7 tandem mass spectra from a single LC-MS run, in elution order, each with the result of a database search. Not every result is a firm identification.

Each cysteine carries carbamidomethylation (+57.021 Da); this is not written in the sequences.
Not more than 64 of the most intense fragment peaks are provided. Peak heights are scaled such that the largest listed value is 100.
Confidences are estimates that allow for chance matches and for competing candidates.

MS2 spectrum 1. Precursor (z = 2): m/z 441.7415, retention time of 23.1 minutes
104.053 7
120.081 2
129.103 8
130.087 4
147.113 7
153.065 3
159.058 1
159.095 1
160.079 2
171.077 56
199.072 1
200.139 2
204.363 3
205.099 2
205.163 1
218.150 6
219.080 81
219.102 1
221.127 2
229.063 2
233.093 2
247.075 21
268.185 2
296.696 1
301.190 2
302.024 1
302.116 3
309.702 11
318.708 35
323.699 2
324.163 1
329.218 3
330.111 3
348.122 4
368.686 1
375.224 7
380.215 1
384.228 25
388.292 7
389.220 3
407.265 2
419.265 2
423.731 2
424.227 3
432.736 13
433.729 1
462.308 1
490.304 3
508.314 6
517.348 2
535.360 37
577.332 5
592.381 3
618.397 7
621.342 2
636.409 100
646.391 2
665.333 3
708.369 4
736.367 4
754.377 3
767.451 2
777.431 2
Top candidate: SMEKIFK (75%)
Matched peaks: y1 at 147.113, y3 at 407.265, y4 at 535.360, y4^2+ at 268.185, b2 at 219.080, b3 at 348.122, b6 at 736.367, b6^2+ at 368.686, y1-18 at 129.103, y1-17 at 130.087, y4-18 at 517.348, y5-18 at 646.391, y5-18^2+ at 323.699, y6-18 at 777.431, y6-18^2+ at 389.220, b3-18 at 330.111, precursor-18^2+ at 432.736, M immonium at 104.053, F immonium at 120.081

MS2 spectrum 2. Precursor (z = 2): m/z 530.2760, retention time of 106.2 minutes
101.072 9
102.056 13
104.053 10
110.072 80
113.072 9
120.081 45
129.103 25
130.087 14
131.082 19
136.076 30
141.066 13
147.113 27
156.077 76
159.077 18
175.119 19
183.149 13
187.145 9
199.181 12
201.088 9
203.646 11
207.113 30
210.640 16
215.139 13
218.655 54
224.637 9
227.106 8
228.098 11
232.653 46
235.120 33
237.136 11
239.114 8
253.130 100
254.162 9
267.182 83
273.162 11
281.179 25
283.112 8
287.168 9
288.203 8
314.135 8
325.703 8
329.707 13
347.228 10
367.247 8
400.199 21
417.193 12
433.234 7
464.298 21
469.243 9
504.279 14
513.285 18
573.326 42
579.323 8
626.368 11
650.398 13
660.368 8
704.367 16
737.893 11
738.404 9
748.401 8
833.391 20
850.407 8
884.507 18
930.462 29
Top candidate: GTSSTLLFPH (99%)
Formula: C48H74N12O15
Matched peaks: y1 at 156.077, y2 at 253.130, y3 at 400.199, y4 at 513.285, y5 at 626.368, b2 at 159.077, y2-18 at 235.120, b2-18 at 141.066, b3-18 at 228.098, a2 at 131.082, H immonium at 110.072, F immonium at 120.081

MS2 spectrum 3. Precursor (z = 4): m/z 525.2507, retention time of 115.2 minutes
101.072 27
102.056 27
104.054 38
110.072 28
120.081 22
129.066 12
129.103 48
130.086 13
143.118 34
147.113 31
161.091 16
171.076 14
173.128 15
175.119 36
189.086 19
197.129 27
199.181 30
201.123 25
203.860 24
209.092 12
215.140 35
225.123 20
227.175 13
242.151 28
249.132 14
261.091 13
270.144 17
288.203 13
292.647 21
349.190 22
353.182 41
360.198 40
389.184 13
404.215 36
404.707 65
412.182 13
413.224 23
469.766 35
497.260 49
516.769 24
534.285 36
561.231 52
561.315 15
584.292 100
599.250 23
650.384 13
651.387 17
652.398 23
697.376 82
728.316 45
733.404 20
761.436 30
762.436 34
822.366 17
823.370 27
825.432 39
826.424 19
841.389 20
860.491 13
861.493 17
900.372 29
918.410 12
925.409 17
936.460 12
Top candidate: KMEGDLN[-17.0265]EMEIQLSHANR (70%)
Matched peaks: y1 at 175.119, y3 at 360.198, y4 at 497.260, y4^2+ at 249.132, y5 at 584.292, y5^2+ at 292.647, y6 at 697.376, y6^2+ at 349.190, y7 at 825.432, y7^2+ at 413.224, y8^2+ at 469.766, y9^2+ at 534.285, b3 at 389.184, b5 at 561.231, b8 at 900.372, y7-18^2+ at 404.215, y7-17^2+ at 404.707, int. LS-28 at 173.128, int. LS at 201.123, int. IQ at 242.151, int. ME at 261.091, Q immonium at 101.072, E immonium at 102.056, M immonium at 104.054, H immonium at 110.072

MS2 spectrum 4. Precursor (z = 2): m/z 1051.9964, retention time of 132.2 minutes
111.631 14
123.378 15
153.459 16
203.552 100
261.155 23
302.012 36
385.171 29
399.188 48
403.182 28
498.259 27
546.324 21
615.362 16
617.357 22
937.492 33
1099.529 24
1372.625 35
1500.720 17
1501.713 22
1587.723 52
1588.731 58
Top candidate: IDSTVSQDSAW[+31.9898]YTATAINK (40%)
Matched peaks: y2 at 261.155, y5 at 546.324, y6 at 617.357, y9 at 1099.529, y12 at 1372.625, y13 at 1500.720, y14 at 1587.723, b4-18 at 399.188, b5-18 at 498.259, int. DSTV at 403.182, y13 isotope at 1501.713, y14 isotope at 1588.731

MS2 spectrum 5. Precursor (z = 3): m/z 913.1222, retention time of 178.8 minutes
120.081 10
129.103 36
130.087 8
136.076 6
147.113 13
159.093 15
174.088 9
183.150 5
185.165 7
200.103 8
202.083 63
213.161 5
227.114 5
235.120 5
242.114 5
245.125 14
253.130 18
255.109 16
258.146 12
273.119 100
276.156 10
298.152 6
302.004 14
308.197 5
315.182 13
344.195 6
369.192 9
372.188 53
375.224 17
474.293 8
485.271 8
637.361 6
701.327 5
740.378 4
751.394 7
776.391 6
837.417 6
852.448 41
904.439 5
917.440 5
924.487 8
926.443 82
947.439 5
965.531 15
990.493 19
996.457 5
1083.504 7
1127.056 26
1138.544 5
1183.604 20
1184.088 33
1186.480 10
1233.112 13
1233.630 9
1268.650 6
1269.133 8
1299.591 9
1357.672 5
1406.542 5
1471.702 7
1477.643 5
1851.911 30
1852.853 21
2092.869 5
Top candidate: NSAVISWKPPADDGGSW[+3.9949]ITNYVVEK (80%)
Matched peaks: y1 at 147.113, y2 at 276.156, y3 at 375.224, y4 at 474.293, y5 at 637.361, y6 at 751.394, y7 at 852.448, y8 at 965.531, y13 at 1471.702, y17^2+ at 926.443, y18^2+ at 990.493, y20^2+ at 1127.056, y21^2+ at 1183.604, y22^2+ at 1233.112, y23^2+ at 1268.650, b2 at 202.083, b3 at 273.119, b4 at 372.188, b5 at 485.271, y1-18 at 129.103, y1-17 at 130.087, y2-18 at 258.146, y17-18^2+ at 917.440, b3-18 at 255.109, b7-18 at 740.378, a2 at 174.088, a3 at 245.125, a4 at 344.195, int. VI-28 at 185.165, int. VI at 213.161, int. WK at 315.182, Y immonium at 136.076, W immonium at 159.093

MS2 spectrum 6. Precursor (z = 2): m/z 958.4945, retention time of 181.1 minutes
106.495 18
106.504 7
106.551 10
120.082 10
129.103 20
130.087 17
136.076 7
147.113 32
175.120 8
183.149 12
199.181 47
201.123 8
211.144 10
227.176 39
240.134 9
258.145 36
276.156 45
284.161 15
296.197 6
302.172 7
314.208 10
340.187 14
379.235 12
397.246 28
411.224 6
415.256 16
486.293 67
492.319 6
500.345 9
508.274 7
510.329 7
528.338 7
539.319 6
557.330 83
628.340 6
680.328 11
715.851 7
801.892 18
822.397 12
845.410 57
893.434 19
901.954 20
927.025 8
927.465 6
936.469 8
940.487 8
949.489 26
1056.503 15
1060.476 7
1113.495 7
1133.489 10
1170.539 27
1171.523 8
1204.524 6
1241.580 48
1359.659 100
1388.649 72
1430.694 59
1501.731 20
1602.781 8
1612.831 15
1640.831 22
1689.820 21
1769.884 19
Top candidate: LLSTLFANYAGADAPIEK with a sodium ion in place of a proton (+21.982 Da); the site is not settled (90%)
Matched peaks: y1 at 147.113, y2 at 276.156, y4 at 486.293, y5 at 557.330, y8 at 822.397, y9 at 893.434, y10 at 1056.503, y11 at 1170.539, y12 at 1241.580, y13 at 1388.649, y14 at 1501.731, y15 at 1602.781, y15^2+ at 801.892, y16 at 1689.820, y16^2+ at 845.410, y17^2+ at 901.954, b2 at 227.176, b3 at 314.208, b4 at 415.256, b5 at 528.338, b13 at 1359.659, b14 at 1430.694, b16 at 1640.831, b17 at 1769.884, y1-18 at 129.103, y1-17 at 130.087, y2-18 at 258.145, y5-18 at 539.319, b3-18 at 296.197, b4-18 at 397.246, b5-18 at 510.329, a2 at 199.181, a5 at 500.345, a16 at 1612.831, precursor-18^2+ at 949.489, int. PI-28 at 183.149, int. LS at 201.123, int. PI at 211.144, int. LST-18 at 284.161, int. LST at 302.172, int. PIE at 340.187, int. APIE at 411.224, F immonium at 120.082, Y immonium at 136.076

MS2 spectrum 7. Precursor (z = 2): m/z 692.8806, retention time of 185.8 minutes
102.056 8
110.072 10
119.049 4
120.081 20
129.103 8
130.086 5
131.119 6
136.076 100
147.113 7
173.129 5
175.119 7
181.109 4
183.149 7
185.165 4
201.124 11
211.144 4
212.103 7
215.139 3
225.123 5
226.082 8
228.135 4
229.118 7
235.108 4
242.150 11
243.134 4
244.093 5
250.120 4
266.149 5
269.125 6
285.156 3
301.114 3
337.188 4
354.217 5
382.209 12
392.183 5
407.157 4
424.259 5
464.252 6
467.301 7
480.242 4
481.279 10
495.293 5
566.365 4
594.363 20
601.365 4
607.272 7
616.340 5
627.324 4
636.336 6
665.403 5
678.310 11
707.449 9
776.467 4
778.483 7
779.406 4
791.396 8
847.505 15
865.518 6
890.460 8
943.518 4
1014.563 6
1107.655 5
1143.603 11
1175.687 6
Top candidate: LQEANDILNNLK (85%)
Formula: C59H101N17O21
Matched peaks: y1 at 147.113, y5 at 601.365, y8 at 943.518, y9 at 1014.563, y10 at 1143.603, y11^2+ at 636.336, b2 at 242.150, y1-18 at 129.103, y1-17 at 130.086, y11-18^2+ at 627.324, b2-17 at 225.123, E immonium at 102.056

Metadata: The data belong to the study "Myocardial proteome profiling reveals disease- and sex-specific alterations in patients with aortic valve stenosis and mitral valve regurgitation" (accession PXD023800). The sample derives from Homo sapiens. Left ventricular myocardial biopsies from patients with aortic valve stenosis, mitral valve regurgitation and healthy donor hearts were profiled by label-free proteomics to find disease- and sex-specific protein changes. Individual samples were measured on an Orbitrap Fusion, and a pooled reference peptide mix from all groups was measured on a Q Exactive HF-X. Recorded for this sample: run type: pooled QC; method: Q Exactive HF-X, label-free data-dependent acquisition, unfractionated. Enzyme: trypsin. These are HCD spectra.